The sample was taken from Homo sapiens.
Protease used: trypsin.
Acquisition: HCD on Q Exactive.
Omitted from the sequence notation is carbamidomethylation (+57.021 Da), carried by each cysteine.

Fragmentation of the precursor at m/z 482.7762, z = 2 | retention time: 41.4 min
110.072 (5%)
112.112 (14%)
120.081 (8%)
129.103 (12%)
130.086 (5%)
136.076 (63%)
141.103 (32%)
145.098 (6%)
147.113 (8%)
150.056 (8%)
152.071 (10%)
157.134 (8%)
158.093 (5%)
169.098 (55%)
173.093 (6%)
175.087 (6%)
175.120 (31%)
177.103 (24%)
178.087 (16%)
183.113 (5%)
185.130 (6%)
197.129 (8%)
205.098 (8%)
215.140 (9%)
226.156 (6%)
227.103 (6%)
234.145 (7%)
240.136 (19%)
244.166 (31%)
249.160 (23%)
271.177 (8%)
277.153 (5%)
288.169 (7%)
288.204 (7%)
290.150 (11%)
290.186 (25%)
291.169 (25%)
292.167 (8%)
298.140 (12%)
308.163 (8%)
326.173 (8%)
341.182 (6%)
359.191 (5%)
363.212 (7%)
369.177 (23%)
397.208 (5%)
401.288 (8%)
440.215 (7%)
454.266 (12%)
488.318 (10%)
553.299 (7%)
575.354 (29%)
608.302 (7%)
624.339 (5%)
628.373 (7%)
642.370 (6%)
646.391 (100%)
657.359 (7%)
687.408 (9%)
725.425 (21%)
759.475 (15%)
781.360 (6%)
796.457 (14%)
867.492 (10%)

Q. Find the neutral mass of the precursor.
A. It comes to 963.538 Da, via (m/z − 1.00728) × 2.

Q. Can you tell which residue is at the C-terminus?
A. K, lysine.

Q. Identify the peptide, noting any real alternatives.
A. PAAPEAALPK [highly likely]

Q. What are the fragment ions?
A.
147.113 → y1
244.166 → y2
628.373 → y6
725.425 → y7
363.212 → y7 2+
796.457 → y8
867.492 → y9
169.098 → b2
240.136 → b3
608.302 → b7
129.103 → y1-H2O
130.086 → y1-NH3
226.156 → y2-H2O
141.103 → a2
298.140 → internal APE
369.177 → internal AAPE